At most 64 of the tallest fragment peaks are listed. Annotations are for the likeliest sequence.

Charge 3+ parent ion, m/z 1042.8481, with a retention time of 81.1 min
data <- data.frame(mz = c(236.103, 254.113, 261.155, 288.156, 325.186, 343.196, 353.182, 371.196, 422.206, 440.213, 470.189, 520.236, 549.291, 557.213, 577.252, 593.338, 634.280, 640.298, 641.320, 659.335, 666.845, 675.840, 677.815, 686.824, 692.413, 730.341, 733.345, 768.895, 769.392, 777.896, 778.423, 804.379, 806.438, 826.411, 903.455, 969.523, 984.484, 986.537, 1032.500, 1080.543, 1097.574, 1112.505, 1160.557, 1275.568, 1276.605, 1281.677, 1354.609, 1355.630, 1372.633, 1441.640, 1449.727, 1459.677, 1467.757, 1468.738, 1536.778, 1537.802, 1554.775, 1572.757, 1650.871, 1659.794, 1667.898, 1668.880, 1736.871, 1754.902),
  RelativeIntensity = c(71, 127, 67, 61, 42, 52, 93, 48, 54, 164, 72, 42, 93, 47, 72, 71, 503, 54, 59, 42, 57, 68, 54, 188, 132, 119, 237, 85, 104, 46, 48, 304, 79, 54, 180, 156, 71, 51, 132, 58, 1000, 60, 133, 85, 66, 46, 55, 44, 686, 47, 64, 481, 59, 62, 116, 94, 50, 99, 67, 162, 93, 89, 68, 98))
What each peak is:
261.155,y2 +NK
520.236,y5 +SGD
577.252,y6 +G
634.280,y7 +G
733.345,y8 +V
804.379,y9 +A
903.455,y10 +V
1032.500,y11 +E
1160.557,y13 +GA
1275.568,y14 +D
1372.633,y15 +P
686.824,y15++
1459.677,y16 +S
730.341,y16++
1572.757,y17 +I
1659.794,y18 +S
343.196,b4
593.338,b6 +LH
692.413,b7 +V
806.438,b8 +N
969.523,b9 +Y
1097.574,b10 +Q
549.291,b10++
1281.677,b12 +PS
1467.757,b14 +SV
1554.775,b15 +S
777.896,b15++
1667.898,b16 +I
1754.902,b17 +S
1354.609,y15-H2O
1355.630,y15-NH3
677.815,y15-H2O++
1441.640,y16-H2O
325.186,b4-H2O
1080.543,b10-NH3
675.840,b13-H2O++
1449.727,b14-H2O
1536.778,b15-H2O
768.895,b15-H2O++
769.392,b15-NH3++
1650.871,b16-NH3
1736.871,b17-H2O
288.156,internal-SIS
470.189,internal-PDGAE
Putative peptide: IASALHVNYQPSSVSISPDGAEVAVGGSGDNK
Posterior probability: 0.99
PTMs: none | Formula: C133H212N38O49 | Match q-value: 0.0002 | Organism: Ramazzottius varieornatus | Precursor neutral mass: 3125.522 Da | Order not shown by the fragments: I1-A4, L5-H6, P11-S12, S13-V14, G20-A21, S28-D30, N31-K32

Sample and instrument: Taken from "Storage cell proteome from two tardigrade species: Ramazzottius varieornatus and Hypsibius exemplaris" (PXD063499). Organisms in this study: Ramazzottius varieornatus and Hypsibius exemplaris. Proteins were proteolysed with trypsin. Setup: Orbitrap Exploris 480, HCD.